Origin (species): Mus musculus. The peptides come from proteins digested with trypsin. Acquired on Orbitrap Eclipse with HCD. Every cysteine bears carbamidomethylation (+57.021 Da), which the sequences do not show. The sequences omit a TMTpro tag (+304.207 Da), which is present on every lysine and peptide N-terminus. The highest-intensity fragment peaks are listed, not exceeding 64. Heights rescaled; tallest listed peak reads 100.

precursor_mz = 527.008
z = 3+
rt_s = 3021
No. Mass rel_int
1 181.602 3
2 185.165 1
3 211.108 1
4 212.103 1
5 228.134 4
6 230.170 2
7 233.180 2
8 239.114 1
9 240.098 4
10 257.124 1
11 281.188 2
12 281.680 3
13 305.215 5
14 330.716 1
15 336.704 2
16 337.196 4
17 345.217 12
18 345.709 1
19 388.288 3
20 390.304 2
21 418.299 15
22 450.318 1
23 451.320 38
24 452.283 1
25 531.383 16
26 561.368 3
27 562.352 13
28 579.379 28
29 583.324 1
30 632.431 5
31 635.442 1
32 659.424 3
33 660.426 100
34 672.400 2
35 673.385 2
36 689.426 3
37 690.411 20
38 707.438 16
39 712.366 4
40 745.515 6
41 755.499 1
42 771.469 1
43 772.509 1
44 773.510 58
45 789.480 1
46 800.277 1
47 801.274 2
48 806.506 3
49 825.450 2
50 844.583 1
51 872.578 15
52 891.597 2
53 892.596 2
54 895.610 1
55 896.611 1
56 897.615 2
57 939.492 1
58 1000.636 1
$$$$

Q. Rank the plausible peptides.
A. LLEIVQQK
Estimated confidence: 0.99

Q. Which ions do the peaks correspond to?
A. y(1) 451.32 | y(2) 579.38 | y(3) 707.44 | y(4) 806.51 | b(1) 418.30 | b(2) 531.38 | b(3) 660.43 | b(4) 773.51 | b(5) 872.58 | b(6) 1000.64 | y(2)-H2O 561.37 | y(2)-NH3 562.35 | y(2)-NH3++ 281.68 | y(3)-H2O 689.43 | y(3)-NH3 690.41 | y(3)-NH3++ 345.71 | y(4)-NH3 789.48 | b(4)-H2O 755.50 | a(1) 390.30 | a(3) 632.43 | a(4) 745.52 | a(5) 844.58 | int. VQ 228.13 | int. QQ 257.12 | whole tag 305.22